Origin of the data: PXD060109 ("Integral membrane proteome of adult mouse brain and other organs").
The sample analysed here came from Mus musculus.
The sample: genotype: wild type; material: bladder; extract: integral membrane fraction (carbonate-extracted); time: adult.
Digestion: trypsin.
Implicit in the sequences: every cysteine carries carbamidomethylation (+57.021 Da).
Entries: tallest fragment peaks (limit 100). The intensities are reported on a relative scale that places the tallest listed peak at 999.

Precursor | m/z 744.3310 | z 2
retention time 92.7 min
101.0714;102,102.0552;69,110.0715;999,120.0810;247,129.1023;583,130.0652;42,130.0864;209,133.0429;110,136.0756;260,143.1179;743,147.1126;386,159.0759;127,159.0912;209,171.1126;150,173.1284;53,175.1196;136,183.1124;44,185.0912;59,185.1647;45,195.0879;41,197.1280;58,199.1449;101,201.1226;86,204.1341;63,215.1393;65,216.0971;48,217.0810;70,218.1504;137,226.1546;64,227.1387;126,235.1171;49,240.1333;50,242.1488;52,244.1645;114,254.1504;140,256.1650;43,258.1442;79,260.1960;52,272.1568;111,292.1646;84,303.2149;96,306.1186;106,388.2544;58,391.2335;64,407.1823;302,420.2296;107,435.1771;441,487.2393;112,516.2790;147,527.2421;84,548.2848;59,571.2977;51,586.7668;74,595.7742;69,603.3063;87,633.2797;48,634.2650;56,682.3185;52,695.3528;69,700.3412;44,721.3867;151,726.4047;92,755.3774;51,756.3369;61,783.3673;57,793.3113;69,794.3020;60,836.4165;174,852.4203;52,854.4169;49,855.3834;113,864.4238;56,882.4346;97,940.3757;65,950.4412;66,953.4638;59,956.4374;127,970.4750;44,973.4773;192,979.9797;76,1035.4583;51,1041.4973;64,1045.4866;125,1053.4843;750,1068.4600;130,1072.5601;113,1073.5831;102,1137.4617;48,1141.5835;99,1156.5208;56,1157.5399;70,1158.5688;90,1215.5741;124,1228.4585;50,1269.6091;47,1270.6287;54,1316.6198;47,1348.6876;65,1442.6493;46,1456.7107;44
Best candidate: (-17.03)-QWHPTCFQCIK
P(correct): 0.99
Runners-up: none
Modified residues: cyclisation to pyroglutamate on the N-terminus
Theoretical neutral mass: 1486.6486 Da
Error: -0.8 ppm
Matched intensity: 44%
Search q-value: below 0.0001
Fragment matches:
mz,ion
110.0715,Imm-H
1053.4843,y8
129.1023,y1-H2O
435.1771,b3
147.1126,y1
407.1823,a3
120.0810,Imm-F
130.0864,y1-NH3
159.0912,Imm-W
956.4374,y7
855.3834,y6
133.0429,Imm-C(cam)
420.2296,y3
101.0714,Imm-Q
527.2421,y8 2+
586.7668,y9-H2O 2+
595.7742,y9 2+
695.3528,y5
793.3113,b6
940.3757,b7
548.2848,y4
634.2650,PTCFQ internal
260.1960,y2
1228.4585,b9
633.2797,b5